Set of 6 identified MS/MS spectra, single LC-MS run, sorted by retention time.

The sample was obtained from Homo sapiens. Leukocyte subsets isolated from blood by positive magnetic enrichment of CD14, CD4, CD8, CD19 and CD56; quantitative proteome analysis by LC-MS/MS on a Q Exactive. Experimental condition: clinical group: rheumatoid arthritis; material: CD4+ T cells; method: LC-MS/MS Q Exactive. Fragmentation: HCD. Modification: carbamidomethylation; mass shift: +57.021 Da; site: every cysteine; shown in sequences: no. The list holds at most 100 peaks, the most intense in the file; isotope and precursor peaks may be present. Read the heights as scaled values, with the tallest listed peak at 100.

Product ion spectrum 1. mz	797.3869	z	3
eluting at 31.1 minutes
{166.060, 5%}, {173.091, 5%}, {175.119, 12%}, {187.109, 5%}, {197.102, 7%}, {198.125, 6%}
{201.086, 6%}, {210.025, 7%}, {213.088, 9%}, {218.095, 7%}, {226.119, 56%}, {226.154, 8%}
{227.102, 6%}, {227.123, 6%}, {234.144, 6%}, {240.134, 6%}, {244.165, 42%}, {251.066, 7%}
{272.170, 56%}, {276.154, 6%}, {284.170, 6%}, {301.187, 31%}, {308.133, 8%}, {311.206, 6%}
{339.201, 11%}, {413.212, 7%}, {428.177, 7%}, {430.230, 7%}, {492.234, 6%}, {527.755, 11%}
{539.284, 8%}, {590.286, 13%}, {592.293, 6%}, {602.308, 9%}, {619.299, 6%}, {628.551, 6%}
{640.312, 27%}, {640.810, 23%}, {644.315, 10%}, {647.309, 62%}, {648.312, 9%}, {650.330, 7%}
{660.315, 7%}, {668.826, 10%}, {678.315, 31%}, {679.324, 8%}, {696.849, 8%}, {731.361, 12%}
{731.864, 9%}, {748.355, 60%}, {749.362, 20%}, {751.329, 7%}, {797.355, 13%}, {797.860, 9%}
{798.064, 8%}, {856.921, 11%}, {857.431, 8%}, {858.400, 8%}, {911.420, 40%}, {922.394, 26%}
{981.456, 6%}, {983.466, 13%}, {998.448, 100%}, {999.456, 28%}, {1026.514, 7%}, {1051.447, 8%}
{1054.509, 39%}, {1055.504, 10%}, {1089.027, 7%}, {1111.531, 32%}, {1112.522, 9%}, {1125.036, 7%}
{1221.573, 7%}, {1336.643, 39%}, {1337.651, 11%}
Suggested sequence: SDGPALHPAHAPQISYTGPSSSGR
Posterior probability: 90%
Chemical formula: C102H156N32O35
Species: Homo sapiens
Residues the ladder does not order: S1-A5, L6-H7, P8-H10, P12-Q13, P19-G23
Ions assigned: 998.448 -> y(10), 647.309 -> y(7), 748.355 -> y(8), 226.119 -> PQ internal, 911.420 -> y(9), 1054.509 -> b(11), 1336.643 -> y(13), 1111.531 -> y(11), 678.315 -> b(7), 999.456 -> y(10) isotope, 640.312 -> b(13)^2+, 640.810 -> b(13)^2+ isotope, 749.362 -> y(8) isotope, 590.286 -> y(6), 983.466 -> b(10), 731.361 -> b(15)-18^2+, 175.119 -> y(1), 527.755 -> b(11)^2+, 339.201 -> PQI internal, 1337.651 -> y(13) isotope, 856.921 -> y(17)^2+, 668.826 -> y(13)^2+, 1055.504 -> b(11) isotope, 731.864 -> b(15)-18^2+ isotope, 648.312 -> y(7) isotope, 679.324 -> b(7) isotope, 696.849 -> b(14)^2+, 1221.573 -> y(12)-18, 1026.514 -> a(11), 428.177 -> b(5), 660.315 -> b(7)-18, 492.234 -> b(10)^2+, 227.123 -> PQ internal isotope, 198.125 -> PQ-28 internal

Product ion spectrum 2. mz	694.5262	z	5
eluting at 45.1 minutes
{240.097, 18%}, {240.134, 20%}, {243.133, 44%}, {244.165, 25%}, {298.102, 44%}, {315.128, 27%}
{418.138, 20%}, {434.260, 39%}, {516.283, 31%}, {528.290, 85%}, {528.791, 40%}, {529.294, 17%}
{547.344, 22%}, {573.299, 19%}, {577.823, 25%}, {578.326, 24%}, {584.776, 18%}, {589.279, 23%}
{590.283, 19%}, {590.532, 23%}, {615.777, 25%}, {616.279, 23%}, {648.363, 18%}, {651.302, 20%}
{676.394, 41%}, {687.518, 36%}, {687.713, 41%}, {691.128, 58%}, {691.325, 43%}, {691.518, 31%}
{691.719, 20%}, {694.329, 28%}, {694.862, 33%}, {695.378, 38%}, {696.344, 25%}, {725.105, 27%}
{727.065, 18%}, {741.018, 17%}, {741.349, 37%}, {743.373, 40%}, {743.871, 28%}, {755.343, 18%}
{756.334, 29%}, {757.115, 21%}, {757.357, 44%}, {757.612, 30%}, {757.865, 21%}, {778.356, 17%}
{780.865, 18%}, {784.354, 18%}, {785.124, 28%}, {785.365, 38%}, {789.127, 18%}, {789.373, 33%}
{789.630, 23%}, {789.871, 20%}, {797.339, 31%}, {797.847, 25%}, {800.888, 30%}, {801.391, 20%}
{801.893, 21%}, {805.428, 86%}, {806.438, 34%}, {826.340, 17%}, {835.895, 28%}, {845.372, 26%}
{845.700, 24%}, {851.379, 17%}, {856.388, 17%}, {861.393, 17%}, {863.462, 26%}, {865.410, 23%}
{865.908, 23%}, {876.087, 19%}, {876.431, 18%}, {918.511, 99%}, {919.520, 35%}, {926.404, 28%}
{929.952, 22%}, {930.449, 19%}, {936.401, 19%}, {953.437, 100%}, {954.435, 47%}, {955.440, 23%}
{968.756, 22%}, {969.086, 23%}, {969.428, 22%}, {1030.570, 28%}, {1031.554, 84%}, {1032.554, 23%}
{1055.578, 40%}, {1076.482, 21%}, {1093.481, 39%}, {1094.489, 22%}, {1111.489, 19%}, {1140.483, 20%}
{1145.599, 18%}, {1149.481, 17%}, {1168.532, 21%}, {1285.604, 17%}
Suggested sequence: EGEQEDRPGLHAYEKEDSDEVHLEELSLSK
Posterior probability: 98%
Chemical formula: C146H226N40O58
Species: Homo sapiens
Residues the ladder does not order: E1-L10, A12-K15, S18-E20, S27-K30
Ions assigned: 918.511 -> y(8), 805.428 -> y(7), 528.290 -> y(9)^2+, 691.128 -> p-17^5+, 298.102 -> b(3)-18, 691.325 -> p-17^5+ isotope, 676.394 -> y(6), 528.791 -> y(9)^2+ isotope, 1055.578 -> y(9), 743.373 -> y(13)^2+, 434.260 -> y(4), 741.349 -> y(19)^3+ isotope, 919.520 -> y(8) isotope, 806.438 -> y(7) isotope, 800.888 -> y(14)^2+, 743.871 -> y(13)^2+ isotope, 926.404 -> b(16)-17^2+, 315.128 -> GEQ internal, 577.823 -> y(10)^2+, 615.777 -> b(11)-18^2+, 578.326 -> y(10)^2+ isotope, 865.908 -> y(15)^2+ isotope, 865.410 -> y(15)^2+, 616.279 -> b(11)-18^2+ isotope, 547.344 -> y(5), 801.893 -> y(14)^2+ 2nd isotope, 801.391 -> y(14)^2+ isotope, 651.302 -> b(12)-18^2+, 1111.489 -> b(10), 826.340 -> b(7)-18, 741.018 -> y(19)^3+, 529.294 -> y(9)^2+ 2nd isotope, 861.393 -> b(15)-18^2+, 1149.481 -> b(20)-17^2+

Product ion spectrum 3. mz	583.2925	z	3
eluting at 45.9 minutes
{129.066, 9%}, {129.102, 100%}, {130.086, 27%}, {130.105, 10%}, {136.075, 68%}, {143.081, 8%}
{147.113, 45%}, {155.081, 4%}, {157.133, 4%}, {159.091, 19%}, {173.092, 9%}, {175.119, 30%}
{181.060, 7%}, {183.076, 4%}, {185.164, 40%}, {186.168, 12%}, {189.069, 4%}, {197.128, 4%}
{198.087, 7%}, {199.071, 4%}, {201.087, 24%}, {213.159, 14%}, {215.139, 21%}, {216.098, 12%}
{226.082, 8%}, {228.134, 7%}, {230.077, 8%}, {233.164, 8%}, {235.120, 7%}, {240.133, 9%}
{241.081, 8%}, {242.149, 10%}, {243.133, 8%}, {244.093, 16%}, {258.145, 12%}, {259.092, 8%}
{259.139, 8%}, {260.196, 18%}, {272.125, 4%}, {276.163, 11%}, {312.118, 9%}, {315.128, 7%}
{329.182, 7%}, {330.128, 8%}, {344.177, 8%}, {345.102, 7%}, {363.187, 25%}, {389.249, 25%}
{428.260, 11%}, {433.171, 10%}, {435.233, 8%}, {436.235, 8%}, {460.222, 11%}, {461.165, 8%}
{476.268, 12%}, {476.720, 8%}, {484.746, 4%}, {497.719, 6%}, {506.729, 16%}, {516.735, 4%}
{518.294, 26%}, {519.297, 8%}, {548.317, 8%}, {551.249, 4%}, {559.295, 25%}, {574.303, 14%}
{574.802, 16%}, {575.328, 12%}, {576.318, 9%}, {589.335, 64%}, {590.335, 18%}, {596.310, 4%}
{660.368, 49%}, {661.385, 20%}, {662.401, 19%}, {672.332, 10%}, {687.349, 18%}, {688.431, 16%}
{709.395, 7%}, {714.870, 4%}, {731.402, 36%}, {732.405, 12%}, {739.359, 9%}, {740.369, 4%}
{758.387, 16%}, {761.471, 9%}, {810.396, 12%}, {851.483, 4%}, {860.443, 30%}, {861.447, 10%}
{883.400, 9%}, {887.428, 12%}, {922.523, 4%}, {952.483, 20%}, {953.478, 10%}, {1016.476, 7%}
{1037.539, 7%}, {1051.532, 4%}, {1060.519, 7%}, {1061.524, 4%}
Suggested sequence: KEAMVQAEEAAAEITR selected as M+1
Posterior probability: 90%
Chemical formula: C72H123N21O27S
Species: Homo sapiens
Residues the ladder does not order: K1-E2
Ions assigned: 589.335 -> y(5), 660.368 -> y(6), 731.402 -> y(7), 175.119 -> y(1), 860.443 -> y(8), 518.294 -> y(4), 389.249 -> y(3), 559.295 -> b(5), 687.349 -> b(6), 590.335 -> y(5) isotope, 758.387 -> b(7), 258.145 -> b(2), 732.405 -> y(7) isotope, 887.428 -> b(8), 276.163 -> y(2), 460.222 -> b(4), 861.447 -> y(8) isotope, 240.133 -> b(2)-18, 312.118 -> AEE-18 internal, 344.177 -> b(6)^2+, 330.128 -> AEE internal, 259.139 -> y(2)-17, 519.297 -> y(4) isotope, 1016.476 -> b(9), 1060.519 -> y(10), 329.182 -> b(3), 1061.524 -> y(10) isotope, 272.125 -> EAA internal

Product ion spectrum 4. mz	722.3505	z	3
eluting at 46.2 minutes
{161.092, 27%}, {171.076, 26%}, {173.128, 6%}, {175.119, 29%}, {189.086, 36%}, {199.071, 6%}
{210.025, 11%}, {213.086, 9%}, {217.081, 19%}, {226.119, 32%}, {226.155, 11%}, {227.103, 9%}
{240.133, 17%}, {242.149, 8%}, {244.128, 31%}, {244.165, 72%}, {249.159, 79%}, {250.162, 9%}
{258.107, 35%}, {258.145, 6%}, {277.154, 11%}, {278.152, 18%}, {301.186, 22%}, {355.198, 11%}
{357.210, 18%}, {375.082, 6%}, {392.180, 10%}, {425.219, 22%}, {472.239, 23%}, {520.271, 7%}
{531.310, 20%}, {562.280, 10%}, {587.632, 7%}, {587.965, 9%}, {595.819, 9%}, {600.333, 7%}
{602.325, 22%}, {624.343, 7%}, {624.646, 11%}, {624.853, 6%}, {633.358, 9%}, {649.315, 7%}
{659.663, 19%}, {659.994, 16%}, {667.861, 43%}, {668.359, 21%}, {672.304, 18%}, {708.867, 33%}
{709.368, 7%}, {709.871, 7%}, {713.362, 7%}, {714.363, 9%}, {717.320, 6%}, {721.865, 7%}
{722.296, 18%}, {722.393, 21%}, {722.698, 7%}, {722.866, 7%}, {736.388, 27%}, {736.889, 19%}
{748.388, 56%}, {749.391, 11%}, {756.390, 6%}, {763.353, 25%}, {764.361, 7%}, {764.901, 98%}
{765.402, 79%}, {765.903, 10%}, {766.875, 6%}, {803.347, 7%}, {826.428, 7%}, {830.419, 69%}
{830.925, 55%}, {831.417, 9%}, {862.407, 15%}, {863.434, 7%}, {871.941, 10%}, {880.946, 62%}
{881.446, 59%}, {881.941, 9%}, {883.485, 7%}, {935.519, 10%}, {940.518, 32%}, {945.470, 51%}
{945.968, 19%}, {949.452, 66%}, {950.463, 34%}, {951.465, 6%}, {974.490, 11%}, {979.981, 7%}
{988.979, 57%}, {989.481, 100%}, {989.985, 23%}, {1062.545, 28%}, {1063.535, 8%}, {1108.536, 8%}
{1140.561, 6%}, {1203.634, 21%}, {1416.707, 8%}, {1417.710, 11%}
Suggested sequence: STSETMGHSADRLAAAFAVSR
Posterior probability: 99%
Chemical formula: C89H145N29O32S
Species: Homo sapiens
Residues the ladder does not order: S1-T2, A10-D11, R12-S20
Ions assigned: 989.481 -> y(19)^2+ isotope, 764.901 -> y(15)^2+, 765.402 -> y(15)^2+ isotope, 830.419 -> y(16)^2+, 880.946 -> y(17)^2+, 881.446 -> y(17)^2+ isotope, 988.979 -> y(19)^2+, 830.925 -> y(16)^2+ isotope, 945.470 -> y(18)^2+, 667.861 -> y(13)^2+, 189.086 -> b(2), 258.107 -> b(3)-18, 175.119 -> y(1), 161.092 -> a(2), 736.388 -> y(14)^2+, 171.076 -> b(2)-18, 989.985 -> y(19)^2+ 2nd isotope, 668.359 -> y(13)^2+ isotope, 531.310 -> y(10)^2+, 945.968 -> y(18)^2+ isotope, 736.889 -> y(14)^2+ isotope, 240.133 -> AVS-18 internal, 871.941 -> y(17)-18^2+, 765.903 -> y(15)^2+ 2nd isotope, 881.941 -> y(17)^2+ 2nd isotope, 979.981 -> y(19)-18^2+, 624.343 -> y(12)^2+, 258.145 -> AVS internal, 756.390 -> y(15)-17^2+

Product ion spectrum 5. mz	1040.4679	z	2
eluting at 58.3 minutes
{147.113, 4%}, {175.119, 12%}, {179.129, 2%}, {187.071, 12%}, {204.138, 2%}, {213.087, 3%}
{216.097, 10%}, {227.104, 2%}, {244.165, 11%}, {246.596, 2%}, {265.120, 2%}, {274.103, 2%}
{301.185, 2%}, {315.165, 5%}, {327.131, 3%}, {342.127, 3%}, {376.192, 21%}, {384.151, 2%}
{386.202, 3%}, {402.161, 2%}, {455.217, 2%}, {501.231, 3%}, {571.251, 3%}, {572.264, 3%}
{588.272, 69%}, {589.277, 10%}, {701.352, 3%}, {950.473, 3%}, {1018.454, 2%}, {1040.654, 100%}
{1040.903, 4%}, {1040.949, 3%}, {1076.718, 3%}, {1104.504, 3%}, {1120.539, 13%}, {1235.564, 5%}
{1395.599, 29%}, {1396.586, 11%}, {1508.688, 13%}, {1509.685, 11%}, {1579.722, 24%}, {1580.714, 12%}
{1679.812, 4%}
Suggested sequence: GESQVAICDGNFTIPDNSR
Posterior probability: 99%
Chemical formula: C85H134N26O33S
Residues the ladder does not order: G1-E2, G10-T13, P15-D16, N17-S18
Ions assigned: 588.272 -> y(5), 1395.599 -> y(12), 1579.722 -> y(14), 376.192 -> y(3), 1508.688 -> y(13), 1120.539 -> y(10), 1580.714 -> y(14) isotope, 187.071 -> b(2), 175.119 -> y(1), 1509.685 -> y(13) isotope, 216.097 -> SQ internal, 589.277 -> y(5) isotope, 1235.564 -> y(11), 315.165 -> SQV internal, 701.352 -> y(6), 327.131 -> PDN internal, 572.264 -> b(6), 571.251 -> y(5)-17, 386.202 -> SQVA internal, 213.087 -> PD internal, 501.231 -> b(5), 274.103 -> b(3), 384.151 -> b(4)-18, 402.161 -> b(4)

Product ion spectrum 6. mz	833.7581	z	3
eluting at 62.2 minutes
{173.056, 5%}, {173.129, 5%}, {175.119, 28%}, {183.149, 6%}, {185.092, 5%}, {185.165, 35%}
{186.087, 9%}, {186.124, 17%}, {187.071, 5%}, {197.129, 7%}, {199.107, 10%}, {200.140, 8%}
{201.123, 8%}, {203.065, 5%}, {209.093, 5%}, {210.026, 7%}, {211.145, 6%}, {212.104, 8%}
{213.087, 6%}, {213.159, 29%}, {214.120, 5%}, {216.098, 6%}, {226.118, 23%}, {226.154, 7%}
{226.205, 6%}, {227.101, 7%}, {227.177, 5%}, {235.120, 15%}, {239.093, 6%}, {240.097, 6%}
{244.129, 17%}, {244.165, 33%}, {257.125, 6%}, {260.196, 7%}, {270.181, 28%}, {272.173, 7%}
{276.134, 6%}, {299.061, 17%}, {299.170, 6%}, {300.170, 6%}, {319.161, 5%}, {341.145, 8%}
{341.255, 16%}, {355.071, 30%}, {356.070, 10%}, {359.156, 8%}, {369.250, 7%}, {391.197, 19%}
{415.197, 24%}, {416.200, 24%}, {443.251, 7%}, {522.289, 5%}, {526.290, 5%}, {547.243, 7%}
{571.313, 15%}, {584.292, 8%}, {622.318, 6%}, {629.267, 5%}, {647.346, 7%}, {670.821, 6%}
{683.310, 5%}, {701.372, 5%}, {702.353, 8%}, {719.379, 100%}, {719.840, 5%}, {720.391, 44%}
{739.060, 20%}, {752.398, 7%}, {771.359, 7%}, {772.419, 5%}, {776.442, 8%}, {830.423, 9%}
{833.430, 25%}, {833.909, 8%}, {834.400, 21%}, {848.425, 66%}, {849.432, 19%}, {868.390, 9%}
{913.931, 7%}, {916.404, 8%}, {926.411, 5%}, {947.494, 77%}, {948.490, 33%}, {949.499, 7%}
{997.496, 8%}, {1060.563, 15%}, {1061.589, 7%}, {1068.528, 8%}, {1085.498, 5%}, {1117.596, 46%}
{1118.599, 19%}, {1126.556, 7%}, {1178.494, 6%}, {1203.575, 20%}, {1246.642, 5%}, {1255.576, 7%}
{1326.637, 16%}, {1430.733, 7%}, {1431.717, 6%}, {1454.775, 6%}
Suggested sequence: LVGVSDPNSQAGQQGLVEPTQFAR selected as M+1
Posterior probability: 85%
Chemical formula: C107H172N32O37
Species: Homo sapiens
Residues the ladder does not order: L1-V2, S5-D6, P7-Q10, G12-Q14, P19-A23
Ions assigned: 719.379 -> y(6), 947.494 -> y(8), 848.425 -> y(7), 1117.596 -> y(10), 185.165 -> a(2), 948.490 -> y(8) isotope, 213.159 -> b(2), 175.119 -> y(1), 270.181 -> b(3), 833.430 -> p^3+, 416.200 -> y(7)-17^2+, 226.118 -> GVS-18 internal, 1118.599 -> y(10) isotope, 849.432 -> y(7) isotope, 244.129 -> GVS internal, 341.255 -> a(4), 1060.563 -> y(9), 571.313 -> b(6), 199.107 -> PT internal, 186.087 -> GQ internal, 830.423 -> y(7)-18, 997.496 -> b(10), 702.353 -> y(6)-17, 212.104 -> PN internal, 359.156 -> GVSD internal, 1068.528 -> b(11), 1430.733 -> y(13), 949.499 -> y(8) 2nd isotope, 227.101 -> EP internal, 369.250 -> b(4), 257.125 -> QQ internal, 299.170 -> QGL internal, 213.087 -> DP internal, 216.098 -> SQ internal, 276.134 -> QF internal, 701.372 -> y(6)-18, 185.092 -> DP-28 internal, 203.065 -> SD internal, 209.093 -> EP-18 internal